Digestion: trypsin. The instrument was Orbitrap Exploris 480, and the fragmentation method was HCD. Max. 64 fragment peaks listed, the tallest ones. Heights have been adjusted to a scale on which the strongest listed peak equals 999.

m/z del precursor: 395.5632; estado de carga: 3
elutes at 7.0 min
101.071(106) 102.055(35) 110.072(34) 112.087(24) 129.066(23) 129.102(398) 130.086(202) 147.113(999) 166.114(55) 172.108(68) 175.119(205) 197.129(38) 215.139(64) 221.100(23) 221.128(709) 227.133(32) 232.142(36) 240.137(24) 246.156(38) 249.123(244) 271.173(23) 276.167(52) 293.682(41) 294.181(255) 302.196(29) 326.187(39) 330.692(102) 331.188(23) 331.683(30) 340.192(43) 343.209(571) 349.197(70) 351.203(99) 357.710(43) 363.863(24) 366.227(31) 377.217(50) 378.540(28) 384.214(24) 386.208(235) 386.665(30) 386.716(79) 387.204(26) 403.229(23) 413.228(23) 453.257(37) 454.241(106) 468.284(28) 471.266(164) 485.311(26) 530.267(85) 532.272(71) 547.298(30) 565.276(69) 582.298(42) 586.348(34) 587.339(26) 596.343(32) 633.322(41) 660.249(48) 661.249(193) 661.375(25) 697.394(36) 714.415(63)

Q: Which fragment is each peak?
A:
y1	175.119
y2	246.156
y3	343.209
y3(2+)	172.108
y4	471.266
b2(2+)	129.102
b4	485.311
b5(2+)	293.682
b6	714.415
b6(2+)	357.710
y4-H2O	453.257
y4-NH3	454.241
y5-NH3	582.298
b4-NH3	468.284
b6-NH3	697.394
b6-NH3(2+)	349.197
b7-NH3(2+)	413.228
immonium Q	101.071
immonium R-NH3	112.087

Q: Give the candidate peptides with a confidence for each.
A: KKLDTQQPAR - high

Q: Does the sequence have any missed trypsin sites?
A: Cleavage was missed after K1 and K2, for a total of 2.

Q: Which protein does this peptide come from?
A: NADH-quinone oxidoreductase subunit B (nuoB, B2UPT6), residues 160 to 169.

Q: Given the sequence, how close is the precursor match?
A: Referenced to the computed m/z of 395.5630, the error is +0.4 ppm.